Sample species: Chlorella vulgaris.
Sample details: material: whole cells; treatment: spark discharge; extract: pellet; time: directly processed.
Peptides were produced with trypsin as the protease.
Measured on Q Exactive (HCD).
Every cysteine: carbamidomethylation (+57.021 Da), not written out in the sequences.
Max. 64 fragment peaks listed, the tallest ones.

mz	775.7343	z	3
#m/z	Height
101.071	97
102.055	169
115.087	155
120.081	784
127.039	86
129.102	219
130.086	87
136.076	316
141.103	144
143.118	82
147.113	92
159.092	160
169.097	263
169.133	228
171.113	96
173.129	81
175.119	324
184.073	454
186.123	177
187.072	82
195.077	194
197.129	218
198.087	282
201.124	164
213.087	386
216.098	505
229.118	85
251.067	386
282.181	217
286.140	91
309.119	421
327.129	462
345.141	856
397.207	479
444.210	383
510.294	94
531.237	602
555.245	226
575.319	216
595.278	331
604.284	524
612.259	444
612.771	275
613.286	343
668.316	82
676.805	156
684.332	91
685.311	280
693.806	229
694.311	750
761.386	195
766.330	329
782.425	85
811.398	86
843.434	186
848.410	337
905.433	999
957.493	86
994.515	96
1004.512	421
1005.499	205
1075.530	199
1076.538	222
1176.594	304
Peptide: [Acetyl]-STNVPVPALDLTAVGSGESELAR [firm]
Calculated monoisotopic mass: 2324.1860 Da | Error: -2.1 ppm | Share of listed intensity explained: 37% | Cleavages seen: 11 of 22 | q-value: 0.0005 | Protein's organism: Chlorella vulgaris | Precursor neutral mass: 2324.181 Da | Stretches of unproven order: S1-N3, P5-V6, P7-L11, G17-E18, S19-A22
Identified fragments: 102.055 -> a1, 175.119 -> y1, 213.087 -> b2-H2O, 282.181 -> int. PAL, 327.129 -> b3-H2O, 345.141 -> b3, 397.207 -> int. PALD, 444.210 -> b4, 510.294 -> int. PALDL, 575.319 -> y5, 761.386 -> y7, 843.434 -> y17^2, 848.410 -> y8, 905.433 -> y9, 1004.512 -> y10, 1075.530 -> y11, 1076.538 -> y11 M+1, 1176.594 -> y12